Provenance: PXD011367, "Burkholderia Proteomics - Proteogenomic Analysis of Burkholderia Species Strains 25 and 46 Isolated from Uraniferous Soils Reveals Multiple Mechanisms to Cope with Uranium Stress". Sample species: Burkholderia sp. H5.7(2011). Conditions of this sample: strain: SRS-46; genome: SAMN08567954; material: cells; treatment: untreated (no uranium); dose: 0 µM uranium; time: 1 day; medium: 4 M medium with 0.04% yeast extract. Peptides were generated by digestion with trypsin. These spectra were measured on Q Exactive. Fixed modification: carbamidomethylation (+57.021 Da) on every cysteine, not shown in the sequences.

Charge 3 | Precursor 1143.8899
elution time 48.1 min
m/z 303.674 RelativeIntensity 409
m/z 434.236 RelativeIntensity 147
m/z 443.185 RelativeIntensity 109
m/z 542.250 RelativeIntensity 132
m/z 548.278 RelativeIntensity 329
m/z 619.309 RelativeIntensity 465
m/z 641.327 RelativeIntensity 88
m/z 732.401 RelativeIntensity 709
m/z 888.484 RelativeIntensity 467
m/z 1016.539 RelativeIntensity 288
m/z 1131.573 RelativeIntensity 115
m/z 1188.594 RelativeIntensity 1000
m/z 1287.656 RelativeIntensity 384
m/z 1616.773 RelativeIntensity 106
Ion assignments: {"434.236": "y4", "548.278": "y5", "619.309": "y6", "732.401": "y7", "888.484": "y9", "1016.539": "y10", "1131.573": "y11", "1188.594": "y12", "1287.656": "y13", "1616.773": "y17", "443.185": "b5", "542.250": "b6", "641.327": "b7"}
Ranked matches:
- AGQDAVVVLDHTPFYAESGGQVGDQGVLANASTR | 90%
Formula: C147H229N43O52; Monoisotopic mass: 3428.6597 Da; Precursor mass error: -3.4 ppm; Share of listed intensity explained: 91%; Protein: Alanine--tRNA ligase (alaS, A0AA88Z3R7); Position in protein: 484-517; Measured neutral mass: 3428.648 Da; Order taken from the database: A1-A5, V8-E17, S18-Q21, G26-V27, A31-R34